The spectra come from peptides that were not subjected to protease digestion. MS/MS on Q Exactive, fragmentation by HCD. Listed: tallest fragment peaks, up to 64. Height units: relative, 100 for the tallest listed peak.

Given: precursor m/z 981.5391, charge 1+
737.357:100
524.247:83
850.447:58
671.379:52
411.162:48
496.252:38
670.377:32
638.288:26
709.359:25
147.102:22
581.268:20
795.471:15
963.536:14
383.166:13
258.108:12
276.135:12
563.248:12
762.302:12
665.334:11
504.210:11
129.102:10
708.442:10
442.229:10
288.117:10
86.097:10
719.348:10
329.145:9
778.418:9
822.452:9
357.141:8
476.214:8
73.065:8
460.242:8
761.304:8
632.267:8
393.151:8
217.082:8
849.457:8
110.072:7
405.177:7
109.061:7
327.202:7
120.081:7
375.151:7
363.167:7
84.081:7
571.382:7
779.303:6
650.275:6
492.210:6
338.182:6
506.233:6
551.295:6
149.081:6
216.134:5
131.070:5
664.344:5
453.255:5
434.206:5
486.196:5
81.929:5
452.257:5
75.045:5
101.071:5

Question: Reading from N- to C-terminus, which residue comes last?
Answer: Leucine or isoleucine [L/I].

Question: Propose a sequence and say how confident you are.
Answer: GESHIGGVLL [near certain]

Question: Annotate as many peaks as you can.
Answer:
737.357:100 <b8>
524.247:83 <b5>
850.447:58 <b9>
671.379:52 <unknown>
411.162:48 <b4>
496.252:38 <a5>
670.377:32 <unknown>
638.288:26 <b7>
709.359:25 <a8>
147.102:22 <unknown>
581.268:20 <b6>
795.471:15 <y8>
963.536:14 <unknown>
383.166:13 <a4>
258.108:12 <unknown>
276.135:12 <unknown>
563.248:12 <unknown>
762.302:12 <unknown>
665.334:11 <unknown>
504.210:11 <unknown>
129.102:10 <unknown>
708.442:10 <y7>
442.229:10 <unknown>
288.117:10 <unknown>
86.097:10 <imm. L/I>
719.348:10 <b8-H2O>
329.145:9 <unknown>
778.418:9 <unknown>
822.452:9 <a9>
357.141:8 <unknown>
476.214:8 <unknown>
73.065:8 <unknown>
460.242:8 <unknown>
761.304:8 <unknown>
632.267:8 <unknown>
393.151:8 <unknown>
217.082:8 <unknown>
849.457:8 <unknown>
110.072:7 <imm. H>
405.177:7 <unknown>
109.061:7 <unknown>
327.202:7 <internal-IGGV>
120.081:7 <unknown>
375.151:7 <unknown>
363.167:7 <unknown>
84.081:7 <unknown>
571.382:7 <y6>
779.303:6 <unknown>
650.275:6 <unknown>
492.210:6 <unknown>
338.182:6 <internal-SHI>
506.233:6 <b5-H2O>
551.295:6 <unknown>
149.081:6 <unknown>
216.134:5 <unknown>
131.070:5 <unknown>
664.344:5 <unknown>
453.255:5 <unknown>
434.206:5 <unknown>
486.196:5 <unknown>
81.929:5 <unknown>
452.257:5 <unknown>
75.045:5 <unknown>
101.071:5 <unknown>
Probably mixed in: SEASFQEAL (1+), giving b2 217.08, b3 288.12, b4 375.15, y4 460.24, b6 650.28